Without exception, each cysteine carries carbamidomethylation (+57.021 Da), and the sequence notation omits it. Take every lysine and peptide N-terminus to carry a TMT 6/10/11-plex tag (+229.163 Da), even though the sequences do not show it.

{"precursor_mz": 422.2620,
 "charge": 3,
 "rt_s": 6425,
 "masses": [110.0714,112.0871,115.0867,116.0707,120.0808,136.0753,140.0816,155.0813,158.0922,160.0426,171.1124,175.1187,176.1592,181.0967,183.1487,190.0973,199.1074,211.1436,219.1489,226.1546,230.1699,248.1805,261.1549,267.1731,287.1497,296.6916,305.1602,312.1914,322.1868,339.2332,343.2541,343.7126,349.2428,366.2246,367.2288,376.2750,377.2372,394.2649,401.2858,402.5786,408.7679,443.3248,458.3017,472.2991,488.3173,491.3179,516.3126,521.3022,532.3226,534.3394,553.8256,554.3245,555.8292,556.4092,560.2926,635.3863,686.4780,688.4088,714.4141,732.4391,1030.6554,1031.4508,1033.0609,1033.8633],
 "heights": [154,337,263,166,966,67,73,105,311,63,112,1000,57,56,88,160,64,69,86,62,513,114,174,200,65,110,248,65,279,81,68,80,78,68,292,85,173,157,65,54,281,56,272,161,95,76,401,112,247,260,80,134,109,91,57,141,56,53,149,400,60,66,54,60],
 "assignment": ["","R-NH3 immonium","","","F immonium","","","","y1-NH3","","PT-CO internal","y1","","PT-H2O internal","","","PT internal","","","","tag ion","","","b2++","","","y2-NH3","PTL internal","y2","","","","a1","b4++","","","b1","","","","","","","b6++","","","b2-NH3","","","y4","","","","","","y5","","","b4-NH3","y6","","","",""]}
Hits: {"FRPTLVFR": "fairly confident, 90%", "HPGVLPLFR": "doubtful, 5%"}
Calculated monoisotopic mass: 1263.7655 Da; Precursor error: -1.0 ppm; Share of listed intensity explained: 56%; Cleavages seen: 6 of 7; Observed mass: 1263.764 Da

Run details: The sample was prepared from Mus musculus. Sample details: material: primary lung fibroblasts; tmt channels: control, hypoosmotic, hyperosmotic, low temperature, high temperature (duplicates) mixed in one run. Digest: trypsin. Note that the data were acquired on Q Exactive with HCD fragmentation.